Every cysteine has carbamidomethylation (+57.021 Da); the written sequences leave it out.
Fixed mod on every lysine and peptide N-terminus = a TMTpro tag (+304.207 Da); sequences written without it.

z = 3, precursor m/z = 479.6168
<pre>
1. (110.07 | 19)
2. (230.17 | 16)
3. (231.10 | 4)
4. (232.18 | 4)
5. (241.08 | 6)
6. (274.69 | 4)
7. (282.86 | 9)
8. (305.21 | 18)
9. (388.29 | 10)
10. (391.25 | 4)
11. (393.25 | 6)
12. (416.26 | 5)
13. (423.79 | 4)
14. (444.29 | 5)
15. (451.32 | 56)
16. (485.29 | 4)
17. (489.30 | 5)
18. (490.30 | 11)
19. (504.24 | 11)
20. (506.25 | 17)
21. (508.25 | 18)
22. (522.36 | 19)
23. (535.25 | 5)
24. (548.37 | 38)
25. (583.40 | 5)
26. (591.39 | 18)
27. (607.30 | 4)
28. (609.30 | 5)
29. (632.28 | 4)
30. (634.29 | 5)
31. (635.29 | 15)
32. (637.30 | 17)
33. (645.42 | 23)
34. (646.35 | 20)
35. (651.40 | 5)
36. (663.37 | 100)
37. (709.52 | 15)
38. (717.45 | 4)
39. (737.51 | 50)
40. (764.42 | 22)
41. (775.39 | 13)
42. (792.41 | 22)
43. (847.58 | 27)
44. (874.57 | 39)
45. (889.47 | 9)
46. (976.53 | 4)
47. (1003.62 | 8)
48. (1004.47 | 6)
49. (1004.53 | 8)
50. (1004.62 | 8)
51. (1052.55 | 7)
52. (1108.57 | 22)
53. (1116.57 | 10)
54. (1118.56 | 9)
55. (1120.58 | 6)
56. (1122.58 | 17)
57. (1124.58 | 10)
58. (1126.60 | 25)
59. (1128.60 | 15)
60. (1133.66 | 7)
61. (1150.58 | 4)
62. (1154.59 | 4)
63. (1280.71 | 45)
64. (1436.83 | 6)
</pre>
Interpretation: RSDEPPK
Confidence: probable, 95%
Calculated monoisotopic mass: 1435.8280 Da
Source protein: Rho guanine nucleotide exchange factor 1 (Arhgef1, Q61210)
Residues: 252-258
Taxon: Mus musculus
Matched peaks:
y2^2	274.69
whole tag	305.21
y1	451.32
y2	548.37
y3	645.42
b3-NH3	646.35
b3	663.37
a4	764.42
b4-NH3	775.39
b4	792.41
b5	889.47
y6	976.53
p	1436.83

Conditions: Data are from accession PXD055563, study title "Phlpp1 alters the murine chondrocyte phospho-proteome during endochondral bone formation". Organism of origin: Mus musculus. Proteins were cut into peptides with trypsin. Run on Orbitrap Fusion Lumos.